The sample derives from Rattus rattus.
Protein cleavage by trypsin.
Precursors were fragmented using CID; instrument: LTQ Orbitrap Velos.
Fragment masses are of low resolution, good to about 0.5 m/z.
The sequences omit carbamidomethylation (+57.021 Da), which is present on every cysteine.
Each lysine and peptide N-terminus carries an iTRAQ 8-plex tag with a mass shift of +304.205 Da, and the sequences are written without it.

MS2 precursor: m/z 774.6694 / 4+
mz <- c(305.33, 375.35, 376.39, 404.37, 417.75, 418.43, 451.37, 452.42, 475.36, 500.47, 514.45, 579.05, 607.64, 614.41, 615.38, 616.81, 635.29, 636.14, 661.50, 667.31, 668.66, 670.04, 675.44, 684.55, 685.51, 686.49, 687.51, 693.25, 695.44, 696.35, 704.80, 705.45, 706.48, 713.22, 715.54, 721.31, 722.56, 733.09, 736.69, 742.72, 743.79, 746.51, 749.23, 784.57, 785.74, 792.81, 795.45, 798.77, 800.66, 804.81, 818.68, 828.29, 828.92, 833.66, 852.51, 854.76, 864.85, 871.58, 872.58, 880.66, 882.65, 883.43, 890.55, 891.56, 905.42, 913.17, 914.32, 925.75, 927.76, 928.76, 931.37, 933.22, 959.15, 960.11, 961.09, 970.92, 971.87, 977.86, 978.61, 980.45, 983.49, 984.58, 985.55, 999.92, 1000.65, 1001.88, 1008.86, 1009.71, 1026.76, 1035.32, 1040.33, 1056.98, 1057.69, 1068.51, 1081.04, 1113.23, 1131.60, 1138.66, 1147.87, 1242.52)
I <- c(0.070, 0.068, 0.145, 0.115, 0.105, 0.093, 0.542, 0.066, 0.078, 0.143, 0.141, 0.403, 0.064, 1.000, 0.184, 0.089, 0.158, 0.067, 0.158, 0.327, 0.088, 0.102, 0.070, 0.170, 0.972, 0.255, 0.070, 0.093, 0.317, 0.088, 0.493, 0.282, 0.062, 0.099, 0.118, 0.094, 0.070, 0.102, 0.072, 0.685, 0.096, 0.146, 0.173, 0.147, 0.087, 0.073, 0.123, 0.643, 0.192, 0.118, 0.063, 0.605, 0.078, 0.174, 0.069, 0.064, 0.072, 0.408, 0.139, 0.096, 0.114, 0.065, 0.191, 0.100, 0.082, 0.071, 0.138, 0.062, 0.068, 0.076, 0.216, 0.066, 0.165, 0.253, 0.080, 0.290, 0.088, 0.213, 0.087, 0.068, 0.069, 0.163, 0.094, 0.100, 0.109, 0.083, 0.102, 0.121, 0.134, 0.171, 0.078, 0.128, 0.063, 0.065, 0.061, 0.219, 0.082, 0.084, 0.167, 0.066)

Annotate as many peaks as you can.
376.39: b1, 451.37: y1, 452.42: y1 isotope, 475.36: b2, 514.45: b7^2+, 579.05: b8^2+, 614.41: y2, 615.38: y2 isotope, 667.31: b15^3+, 685.51: y3, 686.49: y3 isotope, 704.80: b16^3+, 705.45: b4, 706.48: b4 isotope, 742.72: b17^3+, 784.57: y4, 785.74: y4 isotope, 800.66: b12^2+, 828.29: b20^3+, 833.66: b5, 871.58: y5, 890.55: b6, 891.56: b6 isotope, 914.32: y13^2+, 970.92: y14^2+, 984.58: y6, 985.55: y6 isotope, 1035.32: y15^2+, 1113.23: b17^2+, 1138.66: b8-H2O

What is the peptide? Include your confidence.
{"AVTEQGHELSNEERNLLSVAYK": "high"}

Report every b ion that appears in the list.
b1, b2, b4, b5, b6, b7, b8, b12, b15, b16, b17 and b20.

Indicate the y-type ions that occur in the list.
y1, y2, y3, y4, y5, y6, y13, y14 and y15.

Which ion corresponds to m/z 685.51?
At m/z 685.51 the ion is y3, which denotes the last 3 residues (AYK), charge 1+.